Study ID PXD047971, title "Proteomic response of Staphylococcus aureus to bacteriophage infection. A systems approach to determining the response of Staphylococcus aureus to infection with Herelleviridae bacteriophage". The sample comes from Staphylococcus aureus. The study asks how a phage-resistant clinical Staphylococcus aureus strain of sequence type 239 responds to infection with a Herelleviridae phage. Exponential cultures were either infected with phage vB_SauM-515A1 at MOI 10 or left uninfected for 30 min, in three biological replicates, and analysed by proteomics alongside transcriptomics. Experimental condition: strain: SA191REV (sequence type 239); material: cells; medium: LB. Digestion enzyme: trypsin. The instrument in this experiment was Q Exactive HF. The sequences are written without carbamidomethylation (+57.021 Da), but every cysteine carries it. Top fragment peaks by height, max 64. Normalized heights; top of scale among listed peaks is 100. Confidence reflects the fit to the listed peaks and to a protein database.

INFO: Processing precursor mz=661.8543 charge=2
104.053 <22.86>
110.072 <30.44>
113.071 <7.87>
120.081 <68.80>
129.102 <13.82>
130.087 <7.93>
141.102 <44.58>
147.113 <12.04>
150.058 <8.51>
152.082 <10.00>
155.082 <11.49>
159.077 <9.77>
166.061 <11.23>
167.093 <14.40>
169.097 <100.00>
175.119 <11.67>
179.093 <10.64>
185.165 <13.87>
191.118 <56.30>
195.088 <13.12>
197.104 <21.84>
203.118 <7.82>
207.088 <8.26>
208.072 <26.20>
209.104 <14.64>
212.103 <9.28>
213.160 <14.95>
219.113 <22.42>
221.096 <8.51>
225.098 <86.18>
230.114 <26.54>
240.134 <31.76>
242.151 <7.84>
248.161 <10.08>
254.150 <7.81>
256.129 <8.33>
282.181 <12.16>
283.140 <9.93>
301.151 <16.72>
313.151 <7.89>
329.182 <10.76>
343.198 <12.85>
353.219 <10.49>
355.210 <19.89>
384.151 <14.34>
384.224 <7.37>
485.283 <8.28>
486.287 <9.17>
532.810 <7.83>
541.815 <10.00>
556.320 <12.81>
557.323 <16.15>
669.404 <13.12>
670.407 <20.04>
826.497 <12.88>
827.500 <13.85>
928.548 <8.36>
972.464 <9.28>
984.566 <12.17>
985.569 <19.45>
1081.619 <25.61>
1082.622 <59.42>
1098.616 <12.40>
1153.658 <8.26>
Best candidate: SHPNGDLLQLTK
Confidence: probable, 90%
Mods: none | Calculated monoisotopic mass: 1321.6990 Da | Precursor error: -3.8 ppm | Intensity explained: 17% | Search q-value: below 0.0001 | Precursor neutral mass: 1321.694 Da | Order not fixed by the main ion series: S1-H2, P3-L10
Ion assignments: 147.113 y1; 248.161 y2; 1098.616 y10; 225.098 b2; 129.102 y1-H2O; 130.087 y1-NH3; 207.088 b2-H2O; 197.104 a2; 110.072 imm. H